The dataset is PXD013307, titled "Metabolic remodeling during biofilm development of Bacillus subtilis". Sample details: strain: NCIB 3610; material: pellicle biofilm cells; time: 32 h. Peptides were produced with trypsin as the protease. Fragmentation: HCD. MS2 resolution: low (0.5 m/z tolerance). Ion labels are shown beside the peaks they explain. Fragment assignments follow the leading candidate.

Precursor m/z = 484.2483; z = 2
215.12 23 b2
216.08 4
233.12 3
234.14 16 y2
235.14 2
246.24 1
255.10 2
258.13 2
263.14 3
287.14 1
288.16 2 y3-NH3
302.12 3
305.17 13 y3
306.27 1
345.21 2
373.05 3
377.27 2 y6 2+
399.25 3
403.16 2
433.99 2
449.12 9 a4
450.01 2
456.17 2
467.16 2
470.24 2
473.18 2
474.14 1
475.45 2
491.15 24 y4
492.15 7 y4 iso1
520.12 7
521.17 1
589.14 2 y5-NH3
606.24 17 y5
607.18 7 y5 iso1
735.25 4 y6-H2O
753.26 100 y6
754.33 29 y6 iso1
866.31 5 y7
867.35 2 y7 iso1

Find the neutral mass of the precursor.
Neutral mass: 966.482 Da; formula: (m/z − 1.00728) × 2.

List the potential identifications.
TLFDWASK
Confidence in the match: very high, 99%
Competing matches: -

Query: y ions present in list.
y2, y3, y4, y5, y6 and y7.

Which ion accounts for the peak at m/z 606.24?
That peak, m/z 606.24, is y5: the last 5 residues (DWASK), charge 1+.